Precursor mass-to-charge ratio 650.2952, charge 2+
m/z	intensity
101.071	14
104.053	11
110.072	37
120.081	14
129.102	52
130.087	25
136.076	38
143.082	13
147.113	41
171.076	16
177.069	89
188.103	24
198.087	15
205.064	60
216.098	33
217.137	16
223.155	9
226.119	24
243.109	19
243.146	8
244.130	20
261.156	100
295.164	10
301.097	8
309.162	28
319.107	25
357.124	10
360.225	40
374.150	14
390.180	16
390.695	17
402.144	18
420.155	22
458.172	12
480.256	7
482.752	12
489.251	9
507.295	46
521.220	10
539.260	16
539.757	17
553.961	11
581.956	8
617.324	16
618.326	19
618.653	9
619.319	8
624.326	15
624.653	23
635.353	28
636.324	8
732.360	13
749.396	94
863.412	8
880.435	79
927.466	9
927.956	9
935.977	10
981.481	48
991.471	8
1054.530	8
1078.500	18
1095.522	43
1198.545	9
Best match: TCNTMNQFVNK - 0.99
Formula: C53H86N16O18S2; Precursor error: +0.8 ppm; Explained intensity: 74%; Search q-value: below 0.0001; From protein: COP9 signalosome complex subunit 6 (Cops6, O88545); Location: 295-305; Species: Mus musculus; Neutral mass: 1298.576 Da; Order not fixed by the main ion series: none
Ion assignments: 101.071 [Q immonium], 104.053 [M immonium], 120.081 [F immonium], 129.102 [y1-H2O], 130.087 [y1-NH3], 147.113 [y1], 177.069 [a2], 188.103 [internal-NT-CO], 198.087 [internal-NT-H2O], 205.064 [b2], 216.098 [internal-NT], 243.109 [internal-NQ], 243.146 [y2-H2O], 244.130 [y2-NH3], 261.156 [y2], 301.097 [b3-H2O], 319.107 [b3], 360.225 [y3], 374.150 [internal-MNQ], 390.180 [internal-NQF], 402.144 [b4-H2O], 420.155 [b4], 507.295 [y4], 521.220 [internal-MNQF], 539.260 [y9-H2O^2+], 539.757 [y9-NH3^2+], 618.326 [y5-NH3], 635.353 [y5], 732.360 [y6-NH3], 749.396 [y6], 863.412 [y7-NH3], 880.435 [y7], 981.481 [y8], 1078.500 [y9-NH3], 1095.522 [y9], 1198.545 [y10]

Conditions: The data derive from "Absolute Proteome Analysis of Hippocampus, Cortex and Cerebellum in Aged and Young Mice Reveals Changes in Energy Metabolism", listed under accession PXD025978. The biological material was derived from Mus musculus. Sample conditions: strain: C57BL/10J; extract: SDS lysate, MED FASP LysC and trypsin digest. Proteolysis was carried out with trypsin. Instrument used: Q Exactive HF. Fragmentation used: HCD.